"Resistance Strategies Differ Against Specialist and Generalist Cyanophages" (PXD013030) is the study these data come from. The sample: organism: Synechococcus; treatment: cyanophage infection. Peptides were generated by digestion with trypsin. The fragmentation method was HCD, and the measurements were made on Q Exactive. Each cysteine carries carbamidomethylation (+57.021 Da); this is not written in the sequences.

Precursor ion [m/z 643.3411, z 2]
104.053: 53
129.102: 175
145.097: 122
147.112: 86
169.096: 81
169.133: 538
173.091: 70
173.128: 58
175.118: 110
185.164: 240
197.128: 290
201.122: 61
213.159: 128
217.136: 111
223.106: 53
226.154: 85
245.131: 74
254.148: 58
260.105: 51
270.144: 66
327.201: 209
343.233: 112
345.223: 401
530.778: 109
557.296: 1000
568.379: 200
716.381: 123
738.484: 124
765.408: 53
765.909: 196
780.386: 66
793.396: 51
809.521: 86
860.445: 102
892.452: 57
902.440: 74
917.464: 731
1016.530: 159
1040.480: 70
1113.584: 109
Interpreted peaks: 175.118 y1 +R, 860.445 y8, 917.464 y9 +G, 1016.530 y10 +V, 1113.584 y11 +P, 557.296 y11^2, 173.091 b2 +TA, 270.144 b3 +P, 145.097 a2, 254.148 PVG internal
Candidate peptides:
- TAPVGGSELAS[+27.9949]LR (medium, 70%)
- TAPVGGS[+27.9949]ELASLR (very low, 10%)
Positional isomers that this scan does not fully resolve.